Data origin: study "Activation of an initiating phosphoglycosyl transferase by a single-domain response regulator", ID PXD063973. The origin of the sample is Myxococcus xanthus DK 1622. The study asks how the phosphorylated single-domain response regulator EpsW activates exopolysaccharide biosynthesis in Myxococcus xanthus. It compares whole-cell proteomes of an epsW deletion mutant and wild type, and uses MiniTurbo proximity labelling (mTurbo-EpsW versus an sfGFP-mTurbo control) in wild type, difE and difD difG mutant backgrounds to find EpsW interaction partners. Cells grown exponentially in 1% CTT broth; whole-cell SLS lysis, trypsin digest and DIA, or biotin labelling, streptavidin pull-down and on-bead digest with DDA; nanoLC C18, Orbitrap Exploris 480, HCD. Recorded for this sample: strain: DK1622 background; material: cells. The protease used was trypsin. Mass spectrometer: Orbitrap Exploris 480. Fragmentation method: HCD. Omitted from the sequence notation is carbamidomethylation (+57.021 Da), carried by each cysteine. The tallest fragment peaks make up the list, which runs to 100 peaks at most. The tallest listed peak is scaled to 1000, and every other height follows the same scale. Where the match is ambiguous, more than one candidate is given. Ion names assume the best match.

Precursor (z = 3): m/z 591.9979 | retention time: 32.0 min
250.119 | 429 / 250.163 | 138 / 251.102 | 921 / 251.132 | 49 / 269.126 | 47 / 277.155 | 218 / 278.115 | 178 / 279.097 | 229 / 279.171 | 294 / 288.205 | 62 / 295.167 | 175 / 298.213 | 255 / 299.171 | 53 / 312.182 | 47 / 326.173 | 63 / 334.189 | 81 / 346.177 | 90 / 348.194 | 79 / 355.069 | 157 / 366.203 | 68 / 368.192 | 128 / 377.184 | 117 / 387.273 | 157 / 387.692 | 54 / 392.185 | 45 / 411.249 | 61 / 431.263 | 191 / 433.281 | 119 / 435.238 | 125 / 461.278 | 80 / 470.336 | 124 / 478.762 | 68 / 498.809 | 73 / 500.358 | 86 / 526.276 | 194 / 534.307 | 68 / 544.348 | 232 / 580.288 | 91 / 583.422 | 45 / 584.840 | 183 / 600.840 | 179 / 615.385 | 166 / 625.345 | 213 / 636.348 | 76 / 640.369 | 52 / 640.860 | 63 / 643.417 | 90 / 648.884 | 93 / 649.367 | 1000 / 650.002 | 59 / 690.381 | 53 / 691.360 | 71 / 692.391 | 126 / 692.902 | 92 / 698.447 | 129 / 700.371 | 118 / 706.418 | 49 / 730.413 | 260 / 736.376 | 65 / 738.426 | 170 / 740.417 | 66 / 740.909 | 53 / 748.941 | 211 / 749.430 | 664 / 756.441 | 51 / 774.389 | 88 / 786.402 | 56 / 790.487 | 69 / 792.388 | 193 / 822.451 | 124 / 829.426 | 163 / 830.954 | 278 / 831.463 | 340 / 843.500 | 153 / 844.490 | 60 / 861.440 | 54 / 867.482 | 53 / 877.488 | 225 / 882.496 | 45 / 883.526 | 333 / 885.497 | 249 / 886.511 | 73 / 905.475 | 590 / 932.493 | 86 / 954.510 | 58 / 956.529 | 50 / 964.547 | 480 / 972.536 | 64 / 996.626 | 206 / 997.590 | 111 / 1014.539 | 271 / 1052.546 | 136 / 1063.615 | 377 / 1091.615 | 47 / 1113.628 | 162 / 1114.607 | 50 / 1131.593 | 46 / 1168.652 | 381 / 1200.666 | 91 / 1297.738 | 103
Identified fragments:
431.263 y4
544.348 y5
643.417 y6
790.487 y7
964.547 y9
1063.615 y10
1200.666 y11
600.840 y11^2
1297.738 y12
649.367 y12^2
749.430 y14^2
830.954 y15^2
277.155 b2
1131.593 b10
640.369 y12-H2O^2
640.860 y12-NH3^2
740.417 y14-H2O^2
740.909 y14-NH3^2
822.451 y15-NH3^2
346.177 b3-H2O
299.171 internal LGQ
334.189 internal PHV
435.238 internal SLPH
831.463 y15^2 iso1
Suggested sequence: LYSLPHVSSFVLGQVK
Posterior probability: 0.90
Lower-ranked matches: nothing close
Formula: C84H132N20O22
Monoisotopic mass: 1772.9825 Da
Share of listed intensity explained: 32%
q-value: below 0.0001
Order not shown by the fragments: S3-L4, G13-K16